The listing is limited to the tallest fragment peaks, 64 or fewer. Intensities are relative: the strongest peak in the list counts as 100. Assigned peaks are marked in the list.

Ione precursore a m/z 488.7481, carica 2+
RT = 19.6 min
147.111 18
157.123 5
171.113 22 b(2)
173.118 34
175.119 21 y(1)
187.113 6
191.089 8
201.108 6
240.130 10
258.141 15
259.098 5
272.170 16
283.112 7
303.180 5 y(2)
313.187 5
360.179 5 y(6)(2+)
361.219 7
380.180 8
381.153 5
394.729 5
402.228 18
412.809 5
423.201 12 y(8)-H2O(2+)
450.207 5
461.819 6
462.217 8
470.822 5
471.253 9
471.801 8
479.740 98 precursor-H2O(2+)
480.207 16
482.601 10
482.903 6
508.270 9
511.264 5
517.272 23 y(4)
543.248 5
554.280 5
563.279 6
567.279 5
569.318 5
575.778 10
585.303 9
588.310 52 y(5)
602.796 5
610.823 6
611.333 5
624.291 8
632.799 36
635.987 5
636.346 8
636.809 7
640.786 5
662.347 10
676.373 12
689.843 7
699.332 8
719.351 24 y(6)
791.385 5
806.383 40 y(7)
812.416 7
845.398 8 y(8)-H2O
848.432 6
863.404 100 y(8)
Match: IGSMADVQR
Chance of being right: 99%
Other candidates: n/a
Mods: none
Chemical formula: C39H69N13O14S
Calculated mass: 975.4808 Da
Precursor error: +0.9 ppm
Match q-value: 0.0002
Source protein: Mago nashi family protein 2, putative (TGME49_267420, S8EYX3)
Protein positions: 160-168
Taxon: Toxoplasma gondii
Order not fixed by the main ion series: D6-V7

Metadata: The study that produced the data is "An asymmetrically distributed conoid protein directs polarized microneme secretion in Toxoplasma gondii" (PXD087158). The sample was taken from Toxoplasma gondii ME49. Digestion was done with trypsin.